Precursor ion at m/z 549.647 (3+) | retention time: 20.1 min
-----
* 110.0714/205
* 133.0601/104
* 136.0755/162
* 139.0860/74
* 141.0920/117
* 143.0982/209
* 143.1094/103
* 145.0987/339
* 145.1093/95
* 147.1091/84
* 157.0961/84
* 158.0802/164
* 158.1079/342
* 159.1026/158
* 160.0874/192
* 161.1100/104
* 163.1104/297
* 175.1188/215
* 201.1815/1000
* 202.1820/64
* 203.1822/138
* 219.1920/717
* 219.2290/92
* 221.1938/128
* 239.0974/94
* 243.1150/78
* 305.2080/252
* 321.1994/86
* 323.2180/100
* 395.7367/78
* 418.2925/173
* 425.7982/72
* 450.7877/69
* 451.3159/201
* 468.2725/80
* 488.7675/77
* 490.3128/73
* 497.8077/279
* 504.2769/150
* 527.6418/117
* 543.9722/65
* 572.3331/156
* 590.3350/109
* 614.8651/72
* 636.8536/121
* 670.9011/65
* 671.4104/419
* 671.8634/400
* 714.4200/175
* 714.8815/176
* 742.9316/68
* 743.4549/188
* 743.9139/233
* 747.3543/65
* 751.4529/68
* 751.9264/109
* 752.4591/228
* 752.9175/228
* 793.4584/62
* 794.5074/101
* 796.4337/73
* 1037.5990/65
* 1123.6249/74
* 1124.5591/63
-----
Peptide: (itraq8)-YK(itraq8)QDEISR
ID confidence: very likely
Modifications: an iTRAQ 8-plex tag on the N-terminus and an iTRAQ 8-plex tag on K2; Calculated mass: 1645.9249 Da; Share of listed intensity explained: 11%; Bonds covered: 5 of 7; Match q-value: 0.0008; Stretches of unproven order: Q3-D4, I6-S7
Assignments:
-----
* 110.0714/205 [n/a]
* 133.0601/104 [n/a]
* 136.0755/162 [immonium Y]
* 139.0860/74 [n/a]
* 141.0920/117 [n/a]
* 143.0982/209 [n/a]
* 143.1094/103 [n/a]
* 145.0987/339 [n/a]
* 145.1093/95 [n/a]
* 147.1091/84 [n/a]
* 157.0961/84 [n/a]
* 158.0802/164 [n/a]
* 158.1079/342 [n/a]
* 159.1026/158 [n/a]
* 160.0874/192 [n/a]
* 161.1100/104 [n/a]
* 163.1104/297 [n/a]
* 175.1188/215 [y1]
* 201.1815/1000 [n/a]
* 202.1820/64 [n/a]
* 203.1822/138 [n/a]
* 219.1920/717 [n/a]
* 219.2290/92 [n/a]
* 221.1938/128 [n/a]
* 239.0974/94 [n/a]
* 243.1150/78 [n/a]
* 305.2080/252 [n/a]
* 321.1994/86 [n/a]
* 323.2180/100 [n/a]
* 395.7367/78 [n/a]
* 418.2925/173 [n/a]
* 425.7982/72 [n/a]
* 450.7877/69 [b2 2+]
* 451.3159/201 [n/a]
* 468.2725/80 [b1]
* 488.7675/77 [n/a]
* 490.3128/73 [n/a]
* 497.8077/279 [n/a]
* 504.2769/150 [y4]
* 527.6418/117 [n/a]
* 543.9722/65 [parent-NH3 3+]
* 572.3331/156 [b4 2+]
* 590.3350/109 [y7 2+]
* 614.8651/72 [n/a]
* 636.8536/121 [b5 2+]
* 670.9011/65 [n/a]
* 671.4104/419 [n/a]
* 671.8634/400 [n/a]
* 714.4200/175 [n/a]
* 714.8815/176 [n/a]
* 742.9316/68 [n/a]
* 743.4549/188 [n/a]
* 743.9139/233 [n/a]
* 747.3543/65 [y6]
* 751.4529/68 [n/a]
* 751.9264/109 [n/a]
* 752.4591/228 [n/a]
* 752.9175/228 [n/a]
* 793.4584/62 [n/a]
* 794.5074/101 [n/a]
* 796.4337/73 [n/a]
* 1037.5990/65 [n/a]
* 1123.6249/74 [n/a]
* 1124.5591/63 [n/a]
-----

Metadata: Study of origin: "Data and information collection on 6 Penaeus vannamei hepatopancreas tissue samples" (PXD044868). The sample was taken from Penaeus vannamei. Conditions of this sample: material: hepatopancreas; treatment: white spot syndrome virus infection; time: 12 h post infection. The proteins were cleaved with trypsin. MS instrument: Q Exactive HF.